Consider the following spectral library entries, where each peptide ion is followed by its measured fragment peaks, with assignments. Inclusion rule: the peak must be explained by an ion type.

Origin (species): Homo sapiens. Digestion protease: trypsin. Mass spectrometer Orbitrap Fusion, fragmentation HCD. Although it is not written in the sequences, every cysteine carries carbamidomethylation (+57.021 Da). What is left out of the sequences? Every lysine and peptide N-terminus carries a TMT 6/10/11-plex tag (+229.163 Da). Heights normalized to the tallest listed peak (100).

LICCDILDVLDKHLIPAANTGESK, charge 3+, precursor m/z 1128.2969
1103.590=100 "y9"
1140.646=46 "b15²⁺"
1084.106=39 "b14²⁺"
1027.563=32 "b13²⁺"
912.542=26 "y13²⁺"
1216.674=22 "y10"
230.170=22 "cleaved tag"
1232.621=17 "b8"
891.428=17 "b5"
1559.802=16 "b11"
343.254=13 "b1"
456.339=11 "b2"
1076.129=11 "y16²⁺"
1329.758=9 "y11"
959.035=9 "b12²⁺"
463.308=9 "y2"
935.499=7 "y7"
864.462=6 "y6"
1006.533=6 "y8"
1117.598=6 "b7"
1004.508=6 "b6"
1122.295=6 "precursor-H2O³⁺"
649.372=5 "y4"
750.420=5 "y5"
721.494=5 "int(KHLI)"
1246.728=5 "y19²⁺"
1466.816=5 "y12"
1464.273=5 "y22²⁺"
376.276=5 "y1"
Posterior probability: 99%

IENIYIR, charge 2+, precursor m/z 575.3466
699.424=100 "b4"
175.119=99 "y1"
862.488=97 "b5"
586.340=69 "b3"
136.076=57 "Y immonium"
230.170=42 "cleaved tag"
807.438=29 "y6"
975.570=26 "b6"
671.428=24 "a4"
678.393=22 "y5"
472.297=21 "b2"
343.254=21 "b1"
271.177=15 "y2-NH3"
315.259=13 "a1"
158.092=12 "y1-NH3"
834.493=11 "a5"
566.339=9 "precursor-H2O²⁺"
434.239=9 "y3-NH3"
249.160=8 "int(IY-CO)"
288.203=7 "y2"
451.266=7 "y3"
277.154=7 "int(IY)"
Posterior probability: 99%

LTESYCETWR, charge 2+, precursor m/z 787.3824
230.170=100 "cleaved tag"
343.254=69 "b1"
315.259=49 "a1"
1231.506=45 "y9"
175.119=44 "y1"
1112.517=23 "b7"
159.092=21 "W immonium"
361.197=19 "y2"
1001.412=19 "y7"
1213.563=19 "b8"
823.440=18 "b5"
573.345=18 "b3"
778.874=17 "precursor-NH3²⁺"
462.246=16 "y3"
660.376=16 "b4"
778.372=15 "precursor-H2O²⁺"
983.472=12 "b6"
344.171=12 "y2-NH3"
Posterior probability: 99%

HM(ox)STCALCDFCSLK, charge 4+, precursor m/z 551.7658
661.281=100 "b9²⁺"
376.276=97 "y1"
576.392=76 "y3"
120.081=61 "F immonium"
489.360=40 "y2"
467.210=34 "b6²⁺"
523.752=30 "b7²⁺"
736.424=29 "y4"
133.043=28 "C(cam) immonium"
230.170=19 "cleaved tag"
110.071=15 "H immonium"
734.815=15 "b10²⁺"
603.767=11 "b8²⁺"
276.065=7 "int(CD)"
431.691=6 "b5²⁺"
Posterior probability: 99%

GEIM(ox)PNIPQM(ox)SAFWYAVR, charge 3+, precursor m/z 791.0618
676.354=100 "b4"
1307.654=80 "y11-CH4SO"
230.170=53 "cleaved tag"
529.318=49 "b3"
887.450=39 "b6"
1000.525=38 "b7"
1371.655=35 "y11"
1082.543=34 "y9-CH4SO"
999.505=25 "y8"
823.453=23 "b6-CH4SO"
136.076=21 "Y immonium"
175.119=21 "y1"
686.831=21 "y11²⁺+i"
972.538=19 "a7"
841.435=19 "y6"
120.081=16 "F immonium"
686.330=16 "y11²⁺"
159.091=16 "W immonium"
612.355=16 "b4-CH4SO"
912.471=15 "y7"
416.235=14 "b2"
1146.543=12 "y9"
936.538=12 "b7-CH4SO"
Posterior probability: 99%